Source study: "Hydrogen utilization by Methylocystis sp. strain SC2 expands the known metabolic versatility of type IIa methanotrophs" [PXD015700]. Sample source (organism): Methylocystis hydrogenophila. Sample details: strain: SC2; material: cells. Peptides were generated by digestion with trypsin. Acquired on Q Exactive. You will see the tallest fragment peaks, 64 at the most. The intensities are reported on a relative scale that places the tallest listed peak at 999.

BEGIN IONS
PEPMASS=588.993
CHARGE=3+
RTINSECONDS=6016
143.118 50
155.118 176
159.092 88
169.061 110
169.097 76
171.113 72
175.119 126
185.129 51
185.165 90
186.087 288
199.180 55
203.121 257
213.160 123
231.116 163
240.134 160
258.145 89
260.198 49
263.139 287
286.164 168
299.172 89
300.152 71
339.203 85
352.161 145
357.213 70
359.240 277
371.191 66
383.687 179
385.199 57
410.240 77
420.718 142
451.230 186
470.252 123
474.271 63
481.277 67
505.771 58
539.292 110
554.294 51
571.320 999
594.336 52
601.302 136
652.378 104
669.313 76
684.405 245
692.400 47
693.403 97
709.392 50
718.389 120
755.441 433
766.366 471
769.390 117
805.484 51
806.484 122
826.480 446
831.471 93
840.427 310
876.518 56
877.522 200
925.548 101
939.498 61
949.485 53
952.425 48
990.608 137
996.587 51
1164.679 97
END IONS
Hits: {"VMADIAPAAVAALPDALR": "confident"}
Mods: none | Chemical formula: C78H133N21O23S | Theoretical neutral mass: 1763.9604 Da | Intensity explained: 52% | Measured neutral mass: 1763.957 Da
Matched peaks: 175.119 [y1] | 359.240 [y3] | 474.271 [y4] | 571.320 [y5] | 286.164 [y5++] | 684.405 [y6] | 755.441 [y7] | 826.480 [y8] | 925.548 [y9] | 996.587 [y10] | 1164.679 [y12] | 231.116 [b2] | 601.302 [b6] | 769.390 [b8] | 840.427 [b9] | 939.498 [b10] | 554.294 [y5-NH3] | 203.121 [a2] | 143.118 [internal AV-CO] | 169.097 [internal AP] | 171.113 [internal AV] | 185.129 [internal IA] | 240.134 [internal APA] | 339.203 [internal PAAV] | 371.191 [internal ADIA] | 410.240 [internal PAAVA] | 481.277 [internal PAAVAA]